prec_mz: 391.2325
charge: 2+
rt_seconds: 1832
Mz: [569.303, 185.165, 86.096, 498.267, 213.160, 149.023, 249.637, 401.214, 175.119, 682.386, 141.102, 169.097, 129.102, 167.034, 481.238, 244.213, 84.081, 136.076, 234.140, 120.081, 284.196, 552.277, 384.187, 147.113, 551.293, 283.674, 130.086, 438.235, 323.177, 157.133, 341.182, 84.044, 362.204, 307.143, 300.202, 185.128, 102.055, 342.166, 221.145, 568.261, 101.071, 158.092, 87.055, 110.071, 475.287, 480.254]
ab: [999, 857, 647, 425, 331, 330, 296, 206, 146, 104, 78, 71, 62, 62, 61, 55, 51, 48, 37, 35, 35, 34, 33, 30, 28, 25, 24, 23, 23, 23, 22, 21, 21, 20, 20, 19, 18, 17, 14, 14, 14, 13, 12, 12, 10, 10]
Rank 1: VIAPPER
Reliability: confident
Mods: none
Elemental formula: C35H60N10O10
Error: +1.4 ppm
Explained intensity: 82%
Backbone bonds with an ion: 5 of 6
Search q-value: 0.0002
Neutral mass: 780.450 Da
Residues whose order the peaks leave open: P5-E6
What each peak is: 84.044 imm(E-H2O), 86.096 imm(L/I), 102.055 imm(E), 141.102 int. AP-CO, 157.133 int. IA-CO, 158.092 y1-NH3, 169.097 int. AP, 175.119 y1, 185.128 int. IA, 185.165 a2, 213.160 b2, 249.637 y4²⁺, 284.196 b3, 384.187 y3-NH3, 401.214 y3, 480.254 y4-H2O, 481.238 y4-NH3, 498.267 y4, 551.293 y5-H2O, 552.277 y5-NH3, 569.303 y5, 682.386 y6

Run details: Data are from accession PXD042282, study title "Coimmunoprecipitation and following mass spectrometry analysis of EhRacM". Species of origin: Entamoeba histolytica HM-1:IMSS. Sample details: strain: HM-1:IMSS; material: trophozoites; genotype: HA-EhRacM overexpression; treatment: DSP crosslinking; medium: BIS medium; extract: anti-HA co-immunoprecipitation eluate. Proteins were cut into peptides with trypsin. Instrument for these spectra: Orbitrap Fusion Lumos.